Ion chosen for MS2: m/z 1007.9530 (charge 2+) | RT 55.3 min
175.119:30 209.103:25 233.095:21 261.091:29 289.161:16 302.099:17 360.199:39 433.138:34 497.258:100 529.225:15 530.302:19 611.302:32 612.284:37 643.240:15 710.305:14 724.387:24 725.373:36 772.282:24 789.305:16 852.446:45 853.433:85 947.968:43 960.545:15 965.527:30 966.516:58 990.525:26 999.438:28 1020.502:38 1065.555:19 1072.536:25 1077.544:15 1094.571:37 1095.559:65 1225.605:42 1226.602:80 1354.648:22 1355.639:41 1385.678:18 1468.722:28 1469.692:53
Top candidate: MEGDLNEMEIQLS[+27.9949]HANR
Probability correct: 90%
Modifications: formylation on S13 | Chemical formula: C81H131N25O31S2 | Intensity explained: 64% | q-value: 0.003 | Neutral mass: 2013.891 Da | Stretches of unproven order: M1-E2, G3-D4
Fragment assignments:
175.119,y1
209.103,int HA
233.095,a2
261.091,b2
289.161,y2
302.099,int EGD
360.199,y3
433.138,b4
497.258,y4
612.284,y5
643.240,b6-17
725.373,y6
772.282,b7-17
789.305,b7
853.433,y7
966.516,y8
999.438,precursor-17^2
1077.544,y9-18
1095.559,y9
1226.602,y10
1355.639,y11
1469.692,y12

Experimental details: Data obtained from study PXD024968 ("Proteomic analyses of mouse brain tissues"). Species of origin: Mus musculus. Digestion protease: trypsin. Fragmentation: HCD; instrument: Q Exactive HF.